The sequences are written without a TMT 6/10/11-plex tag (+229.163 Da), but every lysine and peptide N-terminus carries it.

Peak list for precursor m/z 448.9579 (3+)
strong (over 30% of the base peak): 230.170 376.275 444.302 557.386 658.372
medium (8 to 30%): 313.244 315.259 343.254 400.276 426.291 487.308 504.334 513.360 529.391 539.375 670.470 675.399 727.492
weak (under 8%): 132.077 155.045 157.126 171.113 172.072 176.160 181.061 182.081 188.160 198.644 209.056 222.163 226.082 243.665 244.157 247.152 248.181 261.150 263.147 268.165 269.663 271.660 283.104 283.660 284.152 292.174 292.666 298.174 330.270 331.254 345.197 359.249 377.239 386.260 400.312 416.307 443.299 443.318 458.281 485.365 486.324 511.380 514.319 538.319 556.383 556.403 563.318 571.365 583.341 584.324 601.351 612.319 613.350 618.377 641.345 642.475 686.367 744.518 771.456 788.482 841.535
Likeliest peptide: ITIIGNQK
Posterior probability: 99%
PTMs: only the fixed ones | Chemical formula: C55[13C]8H111N13[15N]2O16 | Calculated mass: 1343.8542 Da | Mass error: -1.8 ppm | Bonds covered: 7 of 7 | Order taken from the database: none
Assignments:
376.275 y1
504.334 y2
618.377 y3
675.399 y4
788.482 y5
343.254 b1
444.302 b2
557.386 b3
670.470 b4
727.492 b5
841.535 b6
359.249 y1-NH3
486.324 y2-H2O
487.308 y2-NH3
244.157 y2-NH3++
601.351 y3-NH3
658.372 y4-NH3
771.456 y5-NH3
426.291 b2-H2O
539.375 b3-H2O
315.259 a1
416.307 a2
529.391 a3
642.475 a4
171.113 internal-IG
172.072 internal-GN
230.170 cleaved tag

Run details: The sample analysed here came from Drosophila melanogaster. Conditions of this sample: run type: fraction series; strain: w1118; material: thorax (skeletal muscle), male; mixed conditions: age 1 week and 8 weeks; fraction: 12. The proteins underwent trypsin digestion. Mass spectrometer Orbitrap Fusion, fragmentation HCD.